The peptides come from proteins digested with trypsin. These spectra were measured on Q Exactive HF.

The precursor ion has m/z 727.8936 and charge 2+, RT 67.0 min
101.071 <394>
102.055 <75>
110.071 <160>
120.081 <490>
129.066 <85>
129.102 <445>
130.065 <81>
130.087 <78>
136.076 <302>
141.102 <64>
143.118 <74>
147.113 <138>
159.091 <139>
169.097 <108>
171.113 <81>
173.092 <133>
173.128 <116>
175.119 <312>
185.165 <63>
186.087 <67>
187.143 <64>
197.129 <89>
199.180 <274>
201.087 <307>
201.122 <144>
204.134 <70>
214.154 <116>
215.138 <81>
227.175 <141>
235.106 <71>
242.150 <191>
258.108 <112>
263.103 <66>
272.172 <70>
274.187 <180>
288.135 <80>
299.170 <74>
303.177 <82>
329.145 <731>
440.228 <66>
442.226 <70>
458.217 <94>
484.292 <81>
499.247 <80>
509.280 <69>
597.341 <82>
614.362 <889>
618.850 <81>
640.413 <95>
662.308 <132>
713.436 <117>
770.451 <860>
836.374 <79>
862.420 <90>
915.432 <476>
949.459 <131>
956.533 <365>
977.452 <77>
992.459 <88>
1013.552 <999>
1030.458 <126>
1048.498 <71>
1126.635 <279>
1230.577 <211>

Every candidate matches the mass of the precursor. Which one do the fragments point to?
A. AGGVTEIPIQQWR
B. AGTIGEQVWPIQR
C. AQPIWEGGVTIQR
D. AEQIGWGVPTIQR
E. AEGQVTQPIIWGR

Answer: D

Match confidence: confident
What each peak is: 175.119 is y1 +R, 303.177 is y2 +Q, 614.362 is y5 +PTI, 713.436 is y6 +V, 770.451 is y7 +G, 956.533 is y8 +W, 1013.552 is y9 +G, 1126.635 is y10 +I, 201.087 is b2 +AE, 329.145 is b3 +Q, 442.226 is b4 +I, 499.247 is b5 +G, 618.850 is y11-18^2+, 173.092 is a2, 143.118 is internal IG-28, 171.113 is internal IG, 187.143 is internal TI-28, 197.129 is internal VP, 214.154 is internal QI-28, 215.138 is internal TI, 242.150 is internal QI, 258.108 is internal EQ, 299.170 is internal QIG, 440.228 is internal WGVP, 101.071 is imm. Q, 102.055 is imm. E, 159.091 is imm. W